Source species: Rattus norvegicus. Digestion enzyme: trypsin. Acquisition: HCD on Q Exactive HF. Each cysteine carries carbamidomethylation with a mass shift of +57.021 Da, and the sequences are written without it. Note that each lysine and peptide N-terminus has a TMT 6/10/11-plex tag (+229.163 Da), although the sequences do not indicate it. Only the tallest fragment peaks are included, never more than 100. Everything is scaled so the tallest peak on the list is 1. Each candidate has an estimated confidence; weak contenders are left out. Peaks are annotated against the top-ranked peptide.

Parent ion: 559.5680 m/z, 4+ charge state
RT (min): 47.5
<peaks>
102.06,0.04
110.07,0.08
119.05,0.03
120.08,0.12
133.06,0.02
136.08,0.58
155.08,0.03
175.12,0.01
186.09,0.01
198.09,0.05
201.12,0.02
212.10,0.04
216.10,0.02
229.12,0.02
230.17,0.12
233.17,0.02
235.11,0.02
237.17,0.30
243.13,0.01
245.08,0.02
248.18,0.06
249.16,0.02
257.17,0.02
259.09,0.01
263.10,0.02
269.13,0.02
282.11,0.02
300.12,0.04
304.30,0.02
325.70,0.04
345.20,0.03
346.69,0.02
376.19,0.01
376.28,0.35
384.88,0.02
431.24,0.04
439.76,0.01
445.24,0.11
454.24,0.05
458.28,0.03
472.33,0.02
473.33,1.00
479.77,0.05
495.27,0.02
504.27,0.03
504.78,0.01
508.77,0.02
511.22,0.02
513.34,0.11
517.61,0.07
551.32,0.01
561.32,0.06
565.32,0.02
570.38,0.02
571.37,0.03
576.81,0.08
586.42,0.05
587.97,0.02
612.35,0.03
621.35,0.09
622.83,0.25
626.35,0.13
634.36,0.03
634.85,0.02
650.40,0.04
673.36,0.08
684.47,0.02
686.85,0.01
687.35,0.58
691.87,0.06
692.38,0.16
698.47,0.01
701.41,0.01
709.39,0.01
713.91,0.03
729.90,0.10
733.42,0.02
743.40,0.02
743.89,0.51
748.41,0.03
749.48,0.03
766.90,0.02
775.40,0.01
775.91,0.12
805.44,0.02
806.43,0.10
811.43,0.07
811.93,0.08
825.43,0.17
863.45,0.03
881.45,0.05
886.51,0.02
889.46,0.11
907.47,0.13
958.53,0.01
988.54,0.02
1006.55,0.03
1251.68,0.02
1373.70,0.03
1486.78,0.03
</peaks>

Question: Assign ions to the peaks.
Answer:
376.28: y1 +K
473.33: y2 +P
237.17: y2^2+
586.42: y3 +L
749.48: y4 +Y
345.20: b1 +D
701.41: b4 +SLR
508.77: b7^2+ +PSM
565.32: b8^2+ +I
622.83: b9^2+ +D
1373.70: b10 +E
687.35: b10^2+
1486.78: b11 +L
743.89: b11^2+
825.43: b12^2+ +Y
201.12: SL internal
229.12: ID internal
243.13: EL internal
245.08: DE internal
102.06: imm E
136.08: imm Y
230.17: tag ion

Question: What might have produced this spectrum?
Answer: DSLRPSMIDELYLPK
Conf.: confident

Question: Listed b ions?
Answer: b1, b4, b7, b8, b9, b10, b11 and b12.

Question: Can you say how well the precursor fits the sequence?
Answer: Using the theoretical m/z of 559.5669, one obtains an error of +1.9 ppm.